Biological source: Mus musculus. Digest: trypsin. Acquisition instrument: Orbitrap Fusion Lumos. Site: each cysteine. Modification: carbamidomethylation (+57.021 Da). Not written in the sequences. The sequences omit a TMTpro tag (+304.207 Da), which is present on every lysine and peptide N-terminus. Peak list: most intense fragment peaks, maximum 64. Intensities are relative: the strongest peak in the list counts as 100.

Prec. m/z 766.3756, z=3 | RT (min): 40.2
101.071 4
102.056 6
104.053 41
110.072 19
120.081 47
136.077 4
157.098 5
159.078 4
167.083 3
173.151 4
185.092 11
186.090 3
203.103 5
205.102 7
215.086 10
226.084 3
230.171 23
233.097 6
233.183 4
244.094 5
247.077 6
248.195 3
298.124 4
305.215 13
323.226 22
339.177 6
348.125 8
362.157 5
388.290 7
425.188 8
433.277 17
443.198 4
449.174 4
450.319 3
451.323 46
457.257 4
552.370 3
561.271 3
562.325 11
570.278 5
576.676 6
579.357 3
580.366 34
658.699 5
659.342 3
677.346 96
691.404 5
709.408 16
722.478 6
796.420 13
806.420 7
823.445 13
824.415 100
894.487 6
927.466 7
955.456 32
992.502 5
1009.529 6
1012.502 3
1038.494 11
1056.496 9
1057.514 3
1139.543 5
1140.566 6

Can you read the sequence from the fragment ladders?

The neutral mass is 2296.105 Da for the 3+ precursor at m/z 766.3756.

Series: y; read from: C-terminus; start: water plus a proton (19.018):
y1 451.323: +432.305 = K(+304.21)
y2 580.366: +129.043 = E
y3 709.408: +129.042 = E
y4 823.445: +114.037 = N
y5 894.487: +71.042 = A
y6 1009.529: +115.042 = D
y7 1140.566: +131.037 = M
Step from the final y ion to the whole peptide (MH+): 1156.55 = residues left unassigned

The b series goes from the N-terminus, and its starting value is a proton (1.007):
b1 433.277: +432.270 = Q with the terminal +304.21
b2 562.325: +129.048 = E
b3 677.346: +115.021 = D
b4 824.415: +147.069 = F
b5 955.456: +131.041 = M
b6 1056.496: +101.040 = T

The complement of y 1140.566 lies 101.06 from b 1056.496: T

The matching peptide is QEDFMTTMDANEEK; 2296.085 Da is its calculated mass.

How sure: 0.99
Fragment ions:
* 101.07 = imm(Q)
* 102.06 = imm(E)
* 104.05 = imm(M)
* 120.08 = imm(F)
* 185.09 = int(TT-H2O)
* 186.09 = int(AN)
* 203.10 = int(TT)
* 205.10 = int(MT-CO)
* 215.09 = int(MT-H2O)
* 226.08 = int(NE-H2O)
* 233.10 = int(MT)
* 244.09 = int(NE)
* 247.08 = int(MD)
* 305.22 = whole tag
* 348.13 = int(TMD)
* 433.28 = b1+
* 449.17 = int(TTMD)
* 451.32 = y1+
* 562.33 = b2+
* 580.37 = y2+
* 659.34 = b3-H2O+
* 677.35 = b3+
* 691.40 = y3-H2O+
* 709.41 = y3+
* 796.42 = a4+
* 806.42 = y4-NH3+
* 823.45 = y4+
* 824.42 = b4+
* 894.49 = y5+
* 927.47 = a5+
* 955.46 = b5+
* 992.50 = y6-NH3+
* 1009.53 = y6+
* 1038.49 = b6-H2O+
* 1056.50 = b6+
* 1139.54 = b7-H2O+
* 1140.57 = y7+